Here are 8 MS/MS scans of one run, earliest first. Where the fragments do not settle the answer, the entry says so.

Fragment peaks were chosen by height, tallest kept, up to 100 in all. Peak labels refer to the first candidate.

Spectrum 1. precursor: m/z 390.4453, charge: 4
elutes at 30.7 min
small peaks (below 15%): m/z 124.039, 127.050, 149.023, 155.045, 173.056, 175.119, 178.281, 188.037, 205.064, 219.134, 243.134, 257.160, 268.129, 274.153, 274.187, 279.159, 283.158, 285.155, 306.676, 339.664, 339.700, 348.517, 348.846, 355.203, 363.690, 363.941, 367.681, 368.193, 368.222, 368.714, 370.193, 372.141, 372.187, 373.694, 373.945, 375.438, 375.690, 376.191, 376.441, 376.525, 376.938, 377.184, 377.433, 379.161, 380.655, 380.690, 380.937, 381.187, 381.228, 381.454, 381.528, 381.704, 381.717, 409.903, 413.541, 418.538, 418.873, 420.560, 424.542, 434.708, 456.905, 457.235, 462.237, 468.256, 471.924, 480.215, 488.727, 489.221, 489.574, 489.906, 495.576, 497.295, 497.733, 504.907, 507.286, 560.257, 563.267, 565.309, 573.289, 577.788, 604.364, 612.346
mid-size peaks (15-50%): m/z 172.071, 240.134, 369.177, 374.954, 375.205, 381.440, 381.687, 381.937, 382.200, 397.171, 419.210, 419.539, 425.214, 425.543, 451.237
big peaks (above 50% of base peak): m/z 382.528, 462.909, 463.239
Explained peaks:
ion	m/z
y4	468.256
y5 +P	565.309
y5++	283.158
y6++ +L	339.700
y9+++ +N[Deamidated]HN	348.846
y10++ +T	573.289
y10+++	382.528
y11+++ +E	425.543
y12+++ +I	463.239
y13++++ +N	376.191
b2 +GN	172.071
b3 +I	285.155
b9++	497.733
y5-H2O++	274.153
b2-NH3	155.045
b3-NH3	268.129
b4-NH3	397.171
b9-H2O++	488.727
b9-NH3++	489.221
a3	257.160
y13++++ M+1	376.441
Match: GNIETN[Deamidated]HNLPPSHK [0.55]; GNIETNHN[Deamidated]LPPSHK [0.35]
These differ only in where the modification sits.
Protein's organism: Mus musculus
Observed mass: 1557.752 Da

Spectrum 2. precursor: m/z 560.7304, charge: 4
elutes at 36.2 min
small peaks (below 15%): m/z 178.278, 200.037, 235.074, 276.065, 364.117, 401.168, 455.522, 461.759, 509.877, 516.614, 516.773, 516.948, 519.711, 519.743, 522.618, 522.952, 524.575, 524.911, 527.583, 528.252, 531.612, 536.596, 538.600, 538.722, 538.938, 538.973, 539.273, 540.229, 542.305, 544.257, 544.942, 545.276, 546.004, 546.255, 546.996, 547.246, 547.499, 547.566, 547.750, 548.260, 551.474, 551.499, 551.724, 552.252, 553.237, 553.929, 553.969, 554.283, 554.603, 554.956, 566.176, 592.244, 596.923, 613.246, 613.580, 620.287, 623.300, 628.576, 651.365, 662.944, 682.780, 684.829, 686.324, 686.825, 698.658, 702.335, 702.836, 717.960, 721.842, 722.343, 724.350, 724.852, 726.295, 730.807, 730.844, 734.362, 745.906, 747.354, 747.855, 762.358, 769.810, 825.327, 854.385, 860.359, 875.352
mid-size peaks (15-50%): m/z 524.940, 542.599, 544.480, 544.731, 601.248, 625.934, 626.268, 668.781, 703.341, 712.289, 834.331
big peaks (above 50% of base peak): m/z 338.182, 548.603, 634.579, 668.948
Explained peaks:
ion	m/z
y2 +YR	338.182
y6	712.289
y7 +Y	875.352
y8++ +Y	519.711
y12++	730.807
y15+++ +N[Deamidated]GR	596.923
y16+++ +S	625.934
y17+++ +E	668.948
y18+++ +M[Oxidation]	717.960
y18++++	538.722
b2 +SM[Oxidation]	235.074
b3 +E	364.117
b5 +SN[Deamidated]	566.176
b11++	601.248
b11+++	401.168
b12++ +Y	682.780
b12+++	455.522
b13+++ +Y	509.877
b17+++	634.579
b11-H2O++	592.244
p-CH4SO++++	544.480
y18++++ M+1	538.973
p-CH4SO++++ M+1	544.731
y16+++ M+1	626.268
Match: SM[Oxidation]ESN[Deamidated]GRPSTHYYGDSDYR at M+1 [0.45]
Observed mass: 2238.892 Da (M+1 peak)

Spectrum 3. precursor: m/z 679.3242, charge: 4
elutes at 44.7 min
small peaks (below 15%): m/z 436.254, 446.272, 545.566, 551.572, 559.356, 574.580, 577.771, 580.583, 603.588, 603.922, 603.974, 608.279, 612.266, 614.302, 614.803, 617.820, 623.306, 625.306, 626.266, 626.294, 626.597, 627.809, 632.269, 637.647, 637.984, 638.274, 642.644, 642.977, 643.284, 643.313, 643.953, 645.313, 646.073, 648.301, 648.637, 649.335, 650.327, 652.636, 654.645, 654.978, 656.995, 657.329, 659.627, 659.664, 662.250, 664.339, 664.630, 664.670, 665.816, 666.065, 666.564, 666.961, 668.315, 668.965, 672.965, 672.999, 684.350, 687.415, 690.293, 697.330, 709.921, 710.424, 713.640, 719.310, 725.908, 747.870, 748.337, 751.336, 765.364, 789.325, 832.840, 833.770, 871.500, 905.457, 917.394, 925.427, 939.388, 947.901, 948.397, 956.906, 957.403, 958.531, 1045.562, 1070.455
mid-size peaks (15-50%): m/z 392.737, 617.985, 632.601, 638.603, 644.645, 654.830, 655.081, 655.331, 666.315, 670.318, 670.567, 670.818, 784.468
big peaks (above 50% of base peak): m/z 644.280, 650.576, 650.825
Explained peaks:
ion	m/z
y4	446.272
y5 +L	559.356
y7 +GA	687.415
y8 +P	784.468
y8++	392.737
y9 +S	871.500
y9++	436.254
y10 +S	958.531
y11 +S	1045.562
y19+++	617.985
y21+++ +AS[Phospho]	697.330
b5	625.306
b18+++	644.280
b21+++ +PGA	719.310
b5-NH3	608.279
b7-H3PO4	765.364
b18-H2O++	956.906
b18-NH3++	957.403
p-H3PO4++++	654.830
p-H3PO4++++ M+1	655.081
p-H3PO4++++ M+2	655.331
Match: QPQRDAS[Phospho]PGRGSHSQSSSPGALTLGR [0.55]; QPQRDASPGRGSHS[Phospho]QSSSPGALTLGR [0.15]; QPQRDASPGRGS[Phospho]HSQSSSPGALTLGR [0.10]
These differ only in where the modification sits.
Protein's organism: Mus musculus
Observed mass: 2713.268 Da

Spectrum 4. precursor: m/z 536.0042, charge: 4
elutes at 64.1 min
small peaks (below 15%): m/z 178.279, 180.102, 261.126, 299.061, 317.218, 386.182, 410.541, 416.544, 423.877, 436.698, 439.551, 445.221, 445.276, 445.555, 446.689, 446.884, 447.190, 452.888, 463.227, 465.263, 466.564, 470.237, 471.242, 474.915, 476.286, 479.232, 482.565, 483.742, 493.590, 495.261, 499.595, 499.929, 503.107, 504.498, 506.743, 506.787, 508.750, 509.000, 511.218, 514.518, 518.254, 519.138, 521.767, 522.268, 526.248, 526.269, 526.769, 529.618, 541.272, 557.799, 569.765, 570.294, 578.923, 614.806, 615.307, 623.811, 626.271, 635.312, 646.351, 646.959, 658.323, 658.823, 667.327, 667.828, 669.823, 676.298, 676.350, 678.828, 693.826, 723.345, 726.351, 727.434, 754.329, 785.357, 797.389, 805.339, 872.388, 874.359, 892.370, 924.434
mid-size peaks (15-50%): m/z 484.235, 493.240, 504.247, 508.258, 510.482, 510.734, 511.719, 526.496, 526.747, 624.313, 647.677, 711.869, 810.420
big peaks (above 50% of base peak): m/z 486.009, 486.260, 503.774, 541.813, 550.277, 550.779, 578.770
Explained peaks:
ion	m/z
y6	726.351
y7 +A	797.389
y8++ +Q	463.227
y9++ +S	506.743
y11++ +SG	578.770
y11+++	386.182
y12++ +L	635.312
y12+++	423.877
y13++ +S	678.828
y13+++	452.888
b7	785.357
b8 +S	872.388
b8++	436.698
b9++ +L	493.240
y10-H2O++	526.248
y11-H2O++	569.765
y13-H2O++	669.823
b9-H2O++	484.235
Match: N[Deamidated]LHQSGFSLSGSQADDHIAR [0.25]; NLHQ[Deamidated]SGFSLSGSQADDHIAR [0.20]
These differ only in where the modification sits.
Observed mass: 2139.988 Da

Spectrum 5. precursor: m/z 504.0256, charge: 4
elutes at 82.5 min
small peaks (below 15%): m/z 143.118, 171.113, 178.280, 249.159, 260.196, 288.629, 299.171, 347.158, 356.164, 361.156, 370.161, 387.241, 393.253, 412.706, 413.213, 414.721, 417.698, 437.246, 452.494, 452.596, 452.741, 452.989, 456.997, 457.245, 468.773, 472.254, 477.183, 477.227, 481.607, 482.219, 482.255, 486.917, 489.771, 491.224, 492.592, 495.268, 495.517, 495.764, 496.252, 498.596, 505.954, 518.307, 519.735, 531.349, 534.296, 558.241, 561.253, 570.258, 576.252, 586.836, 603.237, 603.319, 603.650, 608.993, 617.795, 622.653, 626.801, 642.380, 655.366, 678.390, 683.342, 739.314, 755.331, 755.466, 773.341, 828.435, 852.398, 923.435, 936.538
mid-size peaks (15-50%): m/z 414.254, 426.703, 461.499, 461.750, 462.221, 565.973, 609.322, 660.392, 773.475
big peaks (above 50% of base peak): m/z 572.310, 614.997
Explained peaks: no assignments
Match: no reliable match
Observed mass: 2012.073 Da

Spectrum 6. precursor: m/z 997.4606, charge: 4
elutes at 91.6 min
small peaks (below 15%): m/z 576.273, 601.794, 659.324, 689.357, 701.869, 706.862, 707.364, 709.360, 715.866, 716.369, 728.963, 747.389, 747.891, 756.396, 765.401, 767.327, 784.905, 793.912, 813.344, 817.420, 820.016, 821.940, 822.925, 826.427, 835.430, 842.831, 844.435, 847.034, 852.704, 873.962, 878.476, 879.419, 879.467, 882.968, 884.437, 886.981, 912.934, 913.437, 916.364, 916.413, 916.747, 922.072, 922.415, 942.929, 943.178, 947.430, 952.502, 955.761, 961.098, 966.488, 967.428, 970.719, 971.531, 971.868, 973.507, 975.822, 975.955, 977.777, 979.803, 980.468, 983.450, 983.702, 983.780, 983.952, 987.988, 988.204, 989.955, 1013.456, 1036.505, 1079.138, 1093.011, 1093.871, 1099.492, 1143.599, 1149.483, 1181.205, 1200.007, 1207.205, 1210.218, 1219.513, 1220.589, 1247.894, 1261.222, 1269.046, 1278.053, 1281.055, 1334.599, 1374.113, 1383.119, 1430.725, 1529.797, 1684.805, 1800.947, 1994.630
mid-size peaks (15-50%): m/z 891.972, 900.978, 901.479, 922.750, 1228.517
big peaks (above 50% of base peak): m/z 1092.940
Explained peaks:
ion	m/z
y18++	1092.940
y18+++	728.963
y19++ +I	1149.483
y20++ +T	1200.007
y21++ +G	1228.517
y22++ +V	1278.053
y23++ +L	1334.599
y24++ +P	1383.119
y24+++	922.415
y26+++ +PS	983.780
y29+++ +PYS	1099.492
b7	689.357
b10 +PYS	1036.505
b12 +PS	1220.589
b13++ +P	659.324
b14 +L	1430.725
b14++	715.866
b15 +V	1529.797
b15++	765.401
b16++ +G	793.912
b17++ +T	844.435
b18 +I	1800.947
b18++	900.978
y8-H2O	913.437
y21-H2O++	1219.513
y22-H2O++	1269.046
y24-H2O++	1374.113
b12-H2O++	601.794
b14-H2O++	706.862
b15-H2O++	756.396
b16-H2O++	784.905
b17-H2O++	835.430
b18-H2O++	891.972
b14-H2O++ M+1	707.364
b14++ M+1	716.369
b18++ M+1	901.479
y24+++ M+1	922.750
Match: LSTGSSRPYSPSPLVGTIPEQFSQC[Carbamidomethyl]C[Carbamidomethyl]C[Carbamidomethyl]GHPQGHEAR at M+2 [0.90]
PTMs: carbamidomethylation on C25, carbamidomethylation on C26 and carbamidomethylation on C27
Chemical formula: C167H258N52O56S3
Protein's organism: Mus musculus
Observed mass: 3985.813 Da (M+2 peak)

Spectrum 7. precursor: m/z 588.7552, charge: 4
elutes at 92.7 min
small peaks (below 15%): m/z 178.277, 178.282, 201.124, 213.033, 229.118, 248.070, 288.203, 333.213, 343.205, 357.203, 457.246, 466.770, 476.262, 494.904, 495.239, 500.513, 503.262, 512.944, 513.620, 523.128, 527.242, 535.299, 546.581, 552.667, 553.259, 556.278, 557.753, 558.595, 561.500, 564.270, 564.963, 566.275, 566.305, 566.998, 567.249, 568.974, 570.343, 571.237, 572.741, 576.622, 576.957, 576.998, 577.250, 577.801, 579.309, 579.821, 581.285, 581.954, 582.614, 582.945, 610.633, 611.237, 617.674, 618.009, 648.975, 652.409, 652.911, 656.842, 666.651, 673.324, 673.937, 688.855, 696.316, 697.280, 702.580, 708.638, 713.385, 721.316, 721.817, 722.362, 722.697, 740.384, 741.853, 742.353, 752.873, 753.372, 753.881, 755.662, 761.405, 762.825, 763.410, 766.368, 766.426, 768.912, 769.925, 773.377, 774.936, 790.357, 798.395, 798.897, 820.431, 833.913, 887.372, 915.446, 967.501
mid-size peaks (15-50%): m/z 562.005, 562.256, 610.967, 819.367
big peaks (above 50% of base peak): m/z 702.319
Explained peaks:
ion	m/z
y3 +SVK	333.213
y9++	566.275
y11++ +VD	673.324
y12++ +H	741.853
y12+++	494.904
y13++ +L	798.395
y14++ +A	833.913
y14+++	556.278
y15++ +Y	915.446
y15+++	610.633
y16+++ +D	648.975
y17+++ +C[Carbamidomethyl]	702.319
y18+++ +C[Carbamidomethyl]	755.662
y18++++	566.998
b2 +SC[Carbamidomethyl]	248.070
b4 +C[Carbamidomethyl]D	523.128
b10++	611.237
b16+++	673.937
y12+++ M+1	495.239
y18++++ M+1	567.249
y15+++ M+1	610.967
y12++ M+1	742.353
y13++ M+1	798.897
Match: SC[Carbamidomethyl]C[Carbamidomethyl]DYALHVDITHW[Dioxidation]NDSVK [0.70]
Observed mass: 2350.992 Da

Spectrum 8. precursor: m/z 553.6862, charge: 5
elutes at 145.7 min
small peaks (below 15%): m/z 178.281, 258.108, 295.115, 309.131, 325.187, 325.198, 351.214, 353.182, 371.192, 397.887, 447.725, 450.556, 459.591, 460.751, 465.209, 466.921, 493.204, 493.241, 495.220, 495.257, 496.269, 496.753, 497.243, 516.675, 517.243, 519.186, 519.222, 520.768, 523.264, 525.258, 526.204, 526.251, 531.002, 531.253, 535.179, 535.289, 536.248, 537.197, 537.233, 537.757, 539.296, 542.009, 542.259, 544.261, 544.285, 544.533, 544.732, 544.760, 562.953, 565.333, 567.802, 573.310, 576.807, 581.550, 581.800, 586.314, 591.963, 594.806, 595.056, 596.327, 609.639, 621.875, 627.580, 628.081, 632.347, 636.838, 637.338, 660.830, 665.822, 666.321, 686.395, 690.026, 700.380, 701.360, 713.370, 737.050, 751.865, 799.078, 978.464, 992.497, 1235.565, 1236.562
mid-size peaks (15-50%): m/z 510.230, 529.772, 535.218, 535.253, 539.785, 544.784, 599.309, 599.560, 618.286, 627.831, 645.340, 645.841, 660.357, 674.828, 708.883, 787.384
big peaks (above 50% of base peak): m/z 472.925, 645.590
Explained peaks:
ion	m/z
y8++	460.751
y9++ +A	496.269
y10++ +S	539.785
y11++ +L	596.327
y11+++	397.887
y13++ +GA	660.357
y14++ +P	708.883
y14+++	472.925
y21+++	713.370
y22+++ +A	737.050
b3 +ADA	258.108
b4 +L	371.192
b13	1235.565
b13++	618.286
b14++ +L	674.828
b16++ +PG	751.865
b17++ +A	787.384
b4-H2O	353.182
b14-H2O++	665.822
b14-NH3++	666.321
b13 M+1	1236.562
Match: ADALANAAGHLDDLPGALSALSDLHAHK [0.90]
PTMs: none
Chemical formula: C119H190N36O40
Error: +0.2 ppm
Observed mass: 2763.395 Da
Termini: one end was not made by the enzyme

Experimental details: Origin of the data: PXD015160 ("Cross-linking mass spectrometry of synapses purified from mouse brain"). Sample organism: Mus musculus. Cross-linking mass spectrometry of mouse hippocampal synaptosomes cross-linked with DSSO to map synaptic protein complexes. Three biologically independent replicates were analysed, each fractionated by strong cation exchange. Experimental condition: material: hippocampal synaptosomes; treatment: DSSO cross-linking. The digest was prepared with trypsin. Mass spectrometer: LTQ Orbitrap. Fragmentation method: CID.